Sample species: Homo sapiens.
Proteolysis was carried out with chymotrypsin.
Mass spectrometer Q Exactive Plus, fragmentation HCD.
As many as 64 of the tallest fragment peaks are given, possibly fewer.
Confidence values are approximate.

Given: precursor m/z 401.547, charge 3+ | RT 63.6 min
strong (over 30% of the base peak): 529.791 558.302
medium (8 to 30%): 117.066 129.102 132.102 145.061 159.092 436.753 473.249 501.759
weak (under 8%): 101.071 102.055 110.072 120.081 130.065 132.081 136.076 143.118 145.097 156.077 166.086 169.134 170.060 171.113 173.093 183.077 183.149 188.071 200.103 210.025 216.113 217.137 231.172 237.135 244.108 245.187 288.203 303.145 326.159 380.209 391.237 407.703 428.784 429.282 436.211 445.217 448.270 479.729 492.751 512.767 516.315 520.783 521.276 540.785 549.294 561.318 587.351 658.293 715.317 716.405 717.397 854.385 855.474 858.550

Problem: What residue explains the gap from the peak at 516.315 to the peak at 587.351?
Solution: It works out to 71.036, which fits alanine (A) (residue mass 71.037).

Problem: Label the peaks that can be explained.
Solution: 132.102 -> y1 +L, 245.187 -> y2 +L, 516.315 -> y4 +DR, 587.351 -> y5 +A, 436.753 -> y7++ +RE, 529.791 -> y8++ +W, 558.302 -> y9++ +G, 145.061 -> b2 +SG, 479.729 -> b8++, 855.474 -> y7-NH3, 520.783 -> y8-H2O++, 521.276 -> y8-NH3++, 549.294 -> y9-H2O++, 117.066 -> a2, 303.145 -> a3, 216.113 -> int(GW-CO), 244.108 -> int(GW), 102.055 -> imm. E, 159.092 -> imm. W

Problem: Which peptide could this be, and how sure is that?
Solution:
1) SGWREADRLL | very high